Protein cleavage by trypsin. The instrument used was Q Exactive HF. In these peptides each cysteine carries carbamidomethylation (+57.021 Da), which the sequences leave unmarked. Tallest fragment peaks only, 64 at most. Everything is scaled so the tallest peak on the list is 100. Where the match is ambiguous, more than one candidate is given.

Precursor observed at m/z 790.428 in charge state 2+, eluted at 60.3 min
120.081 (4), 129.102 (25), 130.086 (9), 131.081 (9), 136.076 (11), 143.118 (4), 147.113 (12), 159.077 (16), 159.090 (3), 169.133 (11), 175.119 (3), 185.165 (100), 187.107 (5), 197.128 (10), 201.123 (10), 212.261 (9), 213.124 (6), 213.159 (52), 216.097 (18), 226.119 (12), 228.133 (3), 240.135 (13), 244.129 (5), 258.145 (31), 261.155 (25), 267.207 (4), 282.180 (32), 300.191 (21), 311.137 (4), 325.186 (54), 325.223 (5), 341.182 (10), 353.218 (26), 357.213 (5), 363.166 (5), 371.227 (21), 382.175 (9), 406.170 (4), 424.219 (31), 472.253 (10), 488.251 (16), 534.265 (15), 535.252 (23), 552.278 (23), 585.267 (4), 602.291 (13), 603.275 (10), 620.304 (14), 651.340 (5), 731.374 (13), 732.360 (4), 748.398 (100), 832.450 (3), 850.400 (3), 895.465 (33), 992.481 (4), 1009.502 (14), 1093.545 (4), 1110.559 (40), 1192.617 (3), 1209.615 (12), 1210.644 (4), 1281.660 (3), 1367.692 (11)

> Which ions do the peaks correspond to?
147.113: y1 +K, 261.155: y2 +N, 424.219: y3 +Y, 552.278: y4 +Q, 651.340: y5 +V, 748.398: y6 +P, 895.465: y7 +F, 1009.502: y8 +N, 1110.559: y9 +T, 1209.615: y10 +V, 1367.692: y12 +SA, 213.159: b2 +LV, 300.191: b3 +S, 371.227: b4 +A, 832.450: b8, 129.102: y1-H2O, 130.086: y1-NH3, 244.129: y2-NH3, 534.265: y4-H2O, 535.252: y4-NH3, 731.374: y6-NH3, 992.481: y8-NH3, 282.180: b3-H2O, 353.218: b4-H2O, 185.165: a2, 131.081: SA-CO internal, 159.077: SA internal, 169.133: PV-CO internal, 187.107: VS internal, 197.128: PV internal, 201.123: VT internal, 216.097: TN internal, 228.133: VQ internal, 240.135: VSA-H2O internal, 258.145: VSA internal, 325.186: PVQ internal, 357.213: VSAV internal, 363.166: TNF internal, 406.170: QYN internal, 472.253: FPVQ internal, 488.251: PVQY internal, 602.291: PVQYN internal, 120.081: F immonium, 136.076: Y immonium

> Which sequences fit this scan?
LVSAVTNFPVQYNK (99%)

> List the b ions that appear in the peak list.
b2, b3, b4 and b8.

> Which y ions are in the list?
y1, y2, y3, y4, y5, y6, y7, y8, y9, y10 and y12.

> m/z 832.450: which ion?
The ion at m/z 832.450 is b8, corresponding to the first 8 residues (LVSAVTNF), charge 1+.